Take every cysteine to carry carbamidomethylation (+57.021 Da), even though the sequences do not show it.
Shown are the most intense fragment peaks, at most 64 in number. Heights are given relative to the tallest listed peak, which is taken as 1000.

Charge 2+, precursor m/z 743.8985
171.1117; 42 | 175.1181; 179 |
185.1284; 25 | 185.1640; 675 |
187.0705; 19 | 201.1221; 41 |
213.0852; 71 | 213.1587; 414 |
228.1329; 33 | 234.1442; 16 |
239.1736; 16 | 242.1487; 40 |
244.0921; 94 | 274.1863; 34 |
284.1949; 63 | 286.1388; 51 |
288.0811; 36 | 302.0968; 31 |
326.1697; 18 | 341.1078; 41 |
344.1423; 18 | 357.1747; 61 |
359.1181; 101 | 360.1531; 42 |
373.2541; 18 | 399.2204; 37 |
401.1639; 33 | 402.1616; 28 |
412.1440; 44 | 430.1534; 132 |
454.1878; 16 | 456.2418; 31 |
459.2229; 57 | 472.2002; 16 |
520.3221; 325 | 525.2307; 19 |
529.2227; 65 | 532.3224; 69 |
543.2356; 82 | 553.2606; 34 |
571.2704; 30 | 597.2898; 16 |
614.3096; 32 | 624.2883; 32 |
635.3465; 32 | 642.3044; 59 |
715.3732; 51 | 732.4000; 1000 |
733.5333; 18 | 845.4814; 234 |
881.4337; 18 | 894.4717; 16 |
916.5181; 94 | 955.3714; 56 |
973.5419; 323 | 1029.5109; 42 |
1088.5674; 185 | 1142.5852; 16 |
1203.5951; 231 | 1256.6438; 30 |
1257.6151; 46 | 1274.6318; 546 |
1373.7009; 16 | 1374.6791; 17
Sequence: IVADDGAIPDFVVR (confidence 99%)
Modified residues: none | Precursor error: -0.2 ppm | Explained intensity: 85% | Bond coverage: 13 of 13 | Precursor neutral mass: 1485.782 Da | Order not fixed by the main ion series: none
Ions assigned: int(VA) = 171.1117; y1 = 175.1181; int(AI) = 185.1284; a2 = 185.1640; int(AD) = 187.0705; int(PD) = 213.0852; b2 = 213.1587; int(GAI) = 242.1487; int(DGA) = 244.0921; y2 = 274.1863; b3 = 284.1949; int(VAD) = 286.1388; int(DDG) = 288.0811; int(ADD) = 302.0968; int(IPD) = 326.1697; int(DGAI) = 357.1747; int(ADDG) = 359.1181; int(PDF) = 360.1531; y3 = 373.2541; b4 = 399.2204; int(VADD) = 401.1639; int(PDFV) = 459.2229; y4 = 520.3221; b6-H2O = 553.2606; b6 = 571.2704; a7 = 614.3096; y5 = 635.3465; b7 = 642.3044; y6-NH3 = 715.3732; y6 = 732.4000; y7 = 845.4814; y8 = 916.5181; y9 = 973.5419; y10 = 1088.5674; y11 = 1203.5951; y12-NH3 = 1257.6151; y12 = 1274.6318; y13 = 1373.7009

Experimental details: Enzyme used for proteolysis: trypsin. Note that the instrument was Q Exactive.